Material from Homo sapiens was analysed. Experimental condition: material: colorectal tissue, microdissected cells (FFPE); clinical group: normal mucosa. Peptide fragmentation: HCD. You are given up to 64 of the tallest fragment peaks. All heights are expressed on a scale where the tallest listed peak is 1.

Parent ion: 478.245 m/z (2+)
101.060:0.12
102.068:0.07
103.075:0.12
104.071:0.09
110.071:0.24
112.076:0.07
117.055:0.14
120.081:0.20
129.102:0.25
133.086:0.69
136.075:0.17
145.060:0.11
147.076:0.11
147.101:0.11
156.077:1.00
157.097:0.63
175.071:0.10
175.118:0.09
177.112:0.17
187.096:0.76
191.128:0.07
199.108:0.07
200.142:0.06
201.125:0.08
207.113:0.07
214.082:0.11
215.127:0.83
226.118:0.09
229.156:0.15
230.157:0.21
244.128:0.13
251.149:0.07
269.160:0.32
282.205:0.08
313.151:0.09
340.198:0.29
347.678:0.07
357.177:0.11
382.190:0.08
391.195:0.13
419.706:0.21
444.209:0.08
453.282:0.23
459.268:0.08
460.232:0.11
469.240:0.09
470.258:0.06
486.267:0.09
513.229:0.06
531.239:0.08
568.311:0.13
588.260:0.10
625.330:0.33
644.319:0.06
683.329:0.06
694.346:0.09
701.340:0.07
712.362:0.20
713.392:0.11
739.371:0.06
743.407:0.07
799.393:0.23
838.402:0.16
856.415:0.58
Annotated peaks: y1 (156.077) | y2 (269.160) | y3 (340.198) | y4 (453.282) | y5 (568.311) | y6 (625.330) | y7 (712.362) | y8 (799.393) | y9 (856.415) | b2 (157.097) | b3 (244.128) | y2-H2O (251.149) | y7-H2O (694.346) | y7-H2O++ (347.678) | y8-H2O++ (391.195) | y9-H2O (838.402) | y9-H2O++ (419.706) | b3-H2O (226.118) | b4-H2O (313.151) | a2 (129.102) | parent-H2O++ (469.240) | internal GS (145.060) | internal SS-CO (147.076) | internal SS (175.071) | internal GDIA (357.177) | imm. H (110.071)
Ranked matches: {"VGSSGDIALH": "almost certain"}
Modifications: none
Explained intensity: 51%
Taxon: Homo sapiens
Residues the ladder does not order: none